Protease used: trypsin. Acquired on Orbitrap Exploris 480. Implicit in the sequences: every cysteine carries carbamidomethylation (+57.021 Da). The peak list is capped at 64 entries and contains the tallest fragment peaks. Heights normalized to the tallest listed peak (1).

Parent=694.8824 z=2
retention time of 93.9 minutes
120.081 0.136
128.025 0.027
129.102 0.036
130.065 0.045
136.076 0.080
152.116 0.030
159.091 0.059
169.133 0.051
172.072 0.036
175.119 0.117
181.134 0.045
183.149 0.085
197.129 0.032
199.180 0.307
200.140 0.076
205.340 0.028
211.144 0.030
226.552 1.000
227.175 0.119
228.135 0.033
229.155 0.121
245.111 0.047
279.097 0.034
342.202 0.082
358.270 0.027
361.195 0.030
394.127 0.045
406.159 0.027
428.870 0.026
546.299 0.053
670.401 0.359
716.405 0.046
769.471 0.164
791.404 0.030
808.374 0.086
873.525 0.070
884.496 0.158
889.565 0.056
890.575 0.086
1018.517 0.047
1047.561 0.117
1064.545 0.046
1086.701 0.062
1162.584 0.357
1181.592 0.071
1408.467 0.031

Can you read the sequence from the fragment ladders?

The precursor ion (m/z 694.8824, charge 2+) has a neutral mass of 1387.750 Da.

y ladder, starting at 19.018 for water plus a proton, read from the C-terminus:
y1 175.119: +156.101 = R
y2 361.195: +186.076 = W
y 670.401: +309.206 = residues not identified by this step
y 769.471: +99.070 = V
y 884.496: +115.025 = D
y 1047.561: +163.065 = Y
y 1162.584: +115.023 = D
Subtracting the last y ion from MH+: 226.17 = tentatively L/I + L/I

Start at 1.007 (a proton) and follow the b series from the N-terminus:
b2 227.175: +226.168 = tentatively L/I + L/I
b3 342.202: +115.027 = D

The steps fix [226.168 Da]DYDV[309.206 Da]WR, where a mass stands for residues that they leave open.

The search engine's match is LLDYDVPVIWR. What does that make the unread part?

The gap of 226.168 is LL, calculated 226.168.
The gap of 309.206 is PVI, calculated 309.205.
The peptide's calculated mass is 1387.750 Da.

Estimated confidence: very high
Peak identities: [(175.12, "y1"), (361.20, "y2"), (670.40, "y5"), (769.47, "y6"), (884.50, "y7"), (1047.56, "y8"), (1162.58, "y9"), (227.18, "b2"), (342.20, "b3"), (199.18, "a2"), (169.13, "VP-CO internal"), (197.13, "VP internal"), (279.10, "DY internal"), (394.13, "DYD internal"), (136.08, "Y immonium"), (159.09, "W immonium")]